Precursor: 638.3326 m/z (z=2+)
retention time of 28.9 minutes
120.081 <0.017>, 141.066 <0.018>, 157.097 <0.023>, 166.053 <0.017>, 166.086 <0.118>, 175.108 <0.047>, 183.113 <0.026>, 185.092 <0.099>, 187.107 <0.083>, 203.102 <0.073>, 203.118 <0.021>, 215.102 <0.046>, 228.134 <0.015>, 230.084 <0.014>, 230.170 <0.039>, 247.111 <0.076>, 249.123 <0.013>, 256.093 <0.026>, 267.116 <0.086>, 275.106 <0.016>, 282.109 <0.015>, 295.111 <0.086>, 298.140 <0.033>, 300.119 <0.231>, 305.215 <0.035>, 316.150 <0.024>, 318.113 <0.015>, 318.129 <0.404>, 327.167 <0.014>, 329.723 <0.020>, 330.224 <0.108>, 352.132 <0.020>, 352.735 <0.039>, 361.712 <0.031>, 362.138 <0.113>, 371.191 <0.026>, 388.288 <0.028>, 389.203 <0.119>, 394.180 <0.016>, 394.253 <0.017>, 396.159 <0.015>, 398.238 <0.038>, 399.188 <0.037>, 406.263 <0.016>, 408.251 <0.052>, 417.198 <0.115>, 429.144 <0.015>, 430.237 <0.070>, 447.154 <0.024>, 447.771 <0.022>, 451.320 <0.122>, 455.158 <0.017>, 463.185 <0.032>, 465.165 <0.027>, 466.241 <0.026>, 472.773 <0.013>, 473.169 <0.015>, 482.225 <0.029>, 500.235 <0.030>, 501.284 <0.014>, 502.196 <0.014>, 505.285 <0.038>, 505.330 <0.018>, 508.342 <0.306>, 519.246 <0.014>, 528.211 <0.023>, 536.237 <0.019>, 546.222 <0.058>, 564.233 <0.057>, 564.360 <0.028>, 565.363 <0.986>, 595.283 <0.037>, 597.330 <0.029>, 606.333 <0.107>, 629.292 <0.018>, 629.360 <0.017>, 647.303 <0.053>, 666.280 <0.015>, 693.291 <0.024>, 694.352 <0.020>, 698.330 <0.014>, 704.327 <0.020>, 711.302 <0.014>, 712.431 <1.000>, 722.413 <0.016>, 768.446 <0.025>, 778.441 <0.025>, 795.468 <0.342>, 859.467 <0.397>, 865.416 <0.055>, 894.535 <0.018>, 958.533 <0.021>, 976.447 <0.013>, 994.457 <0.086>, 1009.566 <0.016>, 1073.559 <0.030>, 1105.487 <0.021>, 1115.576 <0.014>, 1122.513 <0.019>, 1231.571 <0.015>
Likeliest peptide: TTDVM[+15.9949]FGGK[+304.2071]
Posterior probability: 0.99
Other contenders: nothing close
Modifications: oxidation on M5 and a TMTpro tag on K9
Chemical formula: C49[13C]7H91N11[15N]2O18S
Error: +0.4 ppm
Matched intensity: 78%
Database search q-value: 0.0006
Species: Mus musculus
Observed mass: 1274.651 Da
Order taken from the database: none
Assignments: y1 = 451.320, y2 = 508.342, y3 = 565.363, y4 = 712.431, y5 = 859.467, y5++ = 430.237, y6 = 958.533, y7 = 1073.559, b2 = 203.102, b3 = 318.129, b4 = 417.198, b5 = 564.233, b6 = 711.302, y5-CH4SO = 795.468, y5-CH4SO++ = 398.238, y6-CH4SO = 894.535, y7-CH4SO = 1009.566, b2-H2O = 185.092, b3-H2O = 300.119, b4-H2O = 399.188, b5-CH4SO = 500.235, b5-H2O = 546.222, b6-CH4SO = 647.303, b6-H2O = 693.291, b7-CH4SO = 704.327, a2 = 175.108, a4 = 389.203, a5 = 536.237, precursor-CH4SO++ = 606.333, DV-CO internal = 187.107, DV internal = 215.102, VM[+15.9949] internal = 247.111, M[+15.9949]F-CO internal = 267.116, M[+15.9949]F internal = 295.111, TDV-H2O internal = 298.140, TDV internal = 316.150, M[+15.9949]FG internal = 352.132, DVM[+15.9949] internal = 362.138, VM[+15.9949]F internal = 394.180, TDVM[+15.9949] internal = 463.185, imm F = 120.081, intact tag = 305.215

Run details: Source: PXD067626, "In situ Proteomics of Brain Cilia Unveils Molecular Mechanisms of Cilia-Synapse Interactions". Sampled organism(s): Mus musculus. Recorded for this sample: extract: streptavidin-enriched biotinylated proteins; fraction: fraction 3. Protein cleavage by trypsin. Fragmentation technique: HCD.